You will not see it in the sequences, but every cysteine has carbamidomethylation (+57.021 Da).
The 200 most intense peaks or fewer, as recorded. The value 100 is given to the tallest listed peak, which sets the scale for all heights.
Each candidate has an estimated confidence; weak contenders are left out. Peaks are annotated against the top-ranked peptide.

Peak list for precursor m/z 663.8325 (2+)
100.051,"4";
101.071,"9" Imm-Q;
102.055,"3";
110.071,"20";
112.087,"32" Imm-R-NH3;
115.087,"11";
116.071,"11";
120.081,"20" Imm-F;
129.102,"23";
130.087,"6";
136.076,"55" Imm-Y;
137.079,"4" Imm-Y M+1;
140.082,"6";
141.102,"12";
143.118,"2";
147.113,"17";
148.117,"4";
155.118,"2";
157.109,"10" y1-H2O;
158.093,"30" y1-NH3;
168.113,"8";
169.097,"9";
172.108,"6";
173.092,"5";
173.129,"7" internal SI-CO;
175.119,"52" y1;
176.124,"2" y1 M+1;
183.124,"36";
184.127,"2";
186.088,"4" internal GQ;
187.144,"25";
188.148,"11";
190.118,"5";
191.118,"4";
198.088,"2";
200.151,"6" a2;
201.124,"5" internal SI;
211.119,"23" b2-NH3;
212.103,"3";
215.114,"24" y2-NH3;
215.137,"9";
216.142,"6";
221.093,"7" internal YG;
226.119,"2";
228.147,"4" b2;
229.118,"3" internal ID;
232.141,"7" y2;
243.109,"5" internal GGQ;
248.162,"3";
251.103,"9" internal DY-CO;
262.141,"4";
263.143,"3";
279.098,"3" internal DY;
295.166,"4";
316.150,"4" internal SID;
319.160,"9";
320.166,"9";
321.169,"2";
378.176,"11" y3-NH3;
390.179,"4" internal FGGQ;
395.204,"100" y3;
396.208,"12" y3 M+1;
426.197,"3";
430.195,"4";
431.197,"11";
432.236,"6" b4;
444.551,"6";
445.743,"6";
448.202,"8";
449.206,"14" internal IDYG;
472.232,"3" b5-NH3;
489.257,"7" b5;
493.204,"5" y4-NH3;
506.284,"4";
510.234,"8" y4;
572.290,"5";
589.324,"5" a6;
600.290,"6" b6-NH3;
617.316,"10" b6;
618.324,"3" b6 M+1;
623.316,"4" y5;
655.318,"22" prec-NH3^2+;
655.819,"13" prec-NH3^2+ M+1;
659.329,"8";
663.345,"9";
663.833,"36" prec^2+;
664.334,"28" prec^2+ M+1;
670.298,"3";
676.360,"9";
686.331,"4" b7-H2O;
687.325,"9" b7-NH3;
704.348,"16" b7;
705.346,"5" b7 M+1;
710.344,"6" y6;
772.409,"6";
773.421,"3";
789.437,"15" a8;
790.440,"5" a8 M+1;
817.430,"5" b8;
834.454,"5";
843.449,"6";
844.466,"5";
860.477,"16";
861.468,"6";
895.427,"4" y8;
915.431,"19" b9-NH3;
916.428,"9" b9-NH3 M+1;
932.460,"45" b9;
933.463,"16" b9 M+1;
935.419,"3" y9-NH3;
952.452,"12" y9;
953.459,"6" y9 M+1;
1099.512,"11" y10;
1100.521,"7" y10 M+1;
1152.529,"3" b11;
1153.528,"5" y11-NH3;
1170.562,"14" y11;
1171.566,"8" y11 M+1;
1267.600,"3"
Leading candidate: RAFGGQSIDYGR
Chance of being right: 0.99
Also possible: nothing close
Modifications: none | Monoisotopic mass: 1325.6476 Da | Precursor mass error: +2.1 ppm | Share of listed intensity explained: 67% | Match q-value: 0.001 | Organism: Clonorchis sinensis | Neutral mass: 1325.650 Da | Stretches of unproven order: none

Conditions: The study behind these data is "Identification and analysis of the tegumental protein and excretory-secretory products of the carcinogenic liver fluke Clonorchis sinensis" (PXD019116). The study covers Rattus norvegicus and Clonorchis sinensis. Experimental condition: time: adult stage. For digestion, trypsin was used. Data acquired on LTQ Orbitrap Elite.